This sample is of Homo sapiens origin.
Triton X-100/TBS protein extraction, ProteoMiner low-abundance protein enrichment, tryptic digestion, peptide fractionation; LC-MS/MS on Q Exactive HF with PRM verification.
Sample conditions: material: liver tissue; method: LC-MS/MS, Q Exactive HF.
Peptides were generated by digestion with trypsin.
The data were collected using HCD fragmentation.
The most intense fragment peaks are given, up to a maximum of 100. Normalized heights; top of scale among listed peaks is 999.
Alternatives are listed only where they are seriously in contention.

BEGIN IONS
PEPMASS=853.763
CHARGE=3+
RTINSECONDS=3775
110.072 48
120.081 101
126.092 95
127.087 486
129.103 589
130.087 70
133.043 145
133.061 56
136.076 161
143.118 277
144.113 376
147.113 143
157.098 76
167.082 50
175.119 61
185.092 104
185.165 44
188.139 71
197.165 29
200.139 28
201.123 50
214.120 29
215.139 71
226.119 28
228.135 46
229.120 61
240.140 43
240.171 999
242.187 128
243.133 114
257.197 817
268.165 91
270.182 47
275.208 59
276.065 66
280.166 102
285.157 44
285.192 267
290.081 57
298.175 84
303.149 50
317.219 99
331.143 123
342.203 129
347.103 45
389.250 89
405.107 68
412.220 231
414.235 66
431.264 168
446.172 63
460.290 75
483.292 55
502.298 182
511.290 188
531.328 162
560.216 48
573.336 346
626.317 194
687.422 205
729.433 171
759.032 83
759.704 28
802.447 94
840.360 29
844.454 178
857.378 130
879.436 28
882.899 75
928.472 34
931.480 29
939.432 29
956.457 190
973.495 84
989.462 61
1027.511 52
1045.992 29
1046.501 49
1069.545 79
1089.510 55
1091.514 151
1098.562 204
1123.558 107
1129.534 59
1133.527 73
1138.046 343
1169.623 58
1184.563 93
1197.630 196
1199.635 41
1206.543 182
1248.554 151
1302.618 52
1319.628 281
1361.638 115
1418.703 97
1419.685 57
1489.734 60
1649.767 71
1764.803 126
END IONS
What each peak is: 147.113 y1; 275.208 y2; 389.250 y3; 460.290 y4; 531.328 y5; 687.422 y7; 802.447 y8; 931.480 y9; 1091.514 y10; 1206.543 y11; 1319.628 y12; 1418.703 y13; 1489.734 y14; 1649.767 y15; 1764.803 y16; 882.899 y16²⁺; 989.462 y18²⁺; 1045.992 y19²⁺; 1089.510 y20²⁺; 1138.046 y21²⁺; 759.032 y21³⁺; 285.192 b2; 129.103 y1-H2O; 130.087 y1-NH3; 1302.618 y12-NH3; 1129.534 y21-NH3²⁺; 268.165 b2-NH3; 1123.558 b10-H2O; 144.113 a1; 257.197 a2; 228.135 internal-GVA; 280.166 internal-IPS-H2O; 298.175 internal-IPS; 331.143 internal-C[Carbamidomethyl]AV; 347.103 internal-DC[Carbamidomethyl]A; 405.107 internal-DC[Carbamidomethyl]E; 412.220 internal-PSLN; 414.235 internal-SLNV; 446.172 internal-VDC[Carbamidomethyl]A; 511.290 internal-PSLNV; 626.317 internal-PSLNVD; 133.043 C(cam) immonium; 1046.501 y19²⁺+i
Likeliest peptide: [Carbamyl]-KIPSLNVDC[Carbamidomethyl]AVLDC[Carbamidomethyl]EDGVAANKK (85%) or K[Carbamyl]IPSLNVDC[Carbamidomethyl]AVLDC[Carbamidomethyl]EDGVAANKK (5%)
The peaks do not settle the modification site.
Modified residues: carbamylation on the N-terminus, carbamidomethylation on C9 and carbamidomethylation on C14
Elemental formula: C106H179N31O38S2
Share of listed intensity explained: 49%
From protein: Citramalyl-CoA lyase, mitochondrial (CLYBL, Q8N0X4)
Neutral mass: 2558.267 Da
Stretches of unproven order: K1-I2, N6-V7, G17-V18